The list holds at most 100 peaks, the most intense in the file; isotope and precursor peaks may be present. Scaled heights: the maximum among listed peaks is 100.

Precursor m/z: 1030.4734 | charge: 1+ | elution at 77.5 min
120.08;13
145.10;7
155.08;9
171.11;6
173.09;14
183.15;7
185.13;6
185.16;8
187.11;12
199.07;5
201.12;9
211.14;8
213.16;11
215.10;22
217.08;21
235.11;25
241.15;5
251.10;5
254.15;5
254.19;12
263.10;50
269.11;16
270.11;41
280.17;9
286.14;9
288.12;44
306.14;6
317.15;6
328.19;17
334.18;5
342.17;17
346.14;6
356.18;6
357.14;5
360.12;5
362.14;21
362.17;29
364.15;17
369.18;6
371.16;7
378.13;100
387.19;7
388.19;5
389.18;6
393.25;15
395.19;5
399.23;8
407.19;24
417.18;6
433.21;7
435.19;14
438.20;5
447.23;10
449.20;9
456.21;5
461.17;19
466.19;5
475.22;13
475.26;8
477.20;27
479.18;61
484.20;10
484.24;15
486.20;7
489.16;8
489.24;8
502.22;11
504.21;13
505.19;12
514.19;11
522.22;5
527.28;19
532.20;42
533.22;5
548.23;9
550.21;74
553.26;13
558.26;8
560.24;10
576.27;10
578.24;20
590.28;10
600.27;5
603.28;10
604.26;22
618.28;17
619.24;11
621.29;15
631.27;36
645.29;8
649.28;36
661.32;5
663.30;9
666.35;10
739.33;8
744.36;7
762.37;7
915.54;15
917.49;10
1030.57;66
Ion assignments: 269.11: y2 +SY, 173.09: b2 +AT, 288.12: b3 +D, 435.19: b4 +F, 550.21: b5 +D, 649.28: b6 +V, 762.37: b7 +L, 251.10: y2-H2O, 417.18: b4-H2O, 532.20: b5-H2O, 631.27: b6-H2O, 744.36: b7-H2O, 145.10: a2, 407.19: a4, 522.22: a5, 621.29: a6, 328.19: int(DVL), 346.14: int(TDF-H2O), 362.17: int(FDV), 364.15: int(TDF), 378.13: int(DFD), 475.26: int(FDVL), 477.20: int(DFDV), 479.18: int(TDFD), 120.08: F immonium
Best match: ATDFDVLSY - 0.99
Chemical formula: C47H67N9O17 | Theoretical neutral mass: 1029.4655 Da | Precursor error: +0.6 ppm | Backbone bonds with an ion: 6 of 8 | From protein: Phosphatidylinositol-3-phosphatase SAC1 (SACM1L, Q9NTJ5) | Organism: Homo sapiens | Observed mass: 1029.466 Da | Order not shown by the fragments: A1-T2, S8-Y9

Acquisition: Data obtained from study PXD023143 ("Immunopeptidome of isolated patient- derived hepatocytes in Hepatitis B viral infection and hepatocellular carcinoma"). Species: Homo sapiens. Recorded for this sample: extract: HLA-I bound peptides (immunoprecipitation). The analysis was done without digesting the sample with a protease. Spectra from Orbitrap Fusion Lumos, fragmentation method HCD.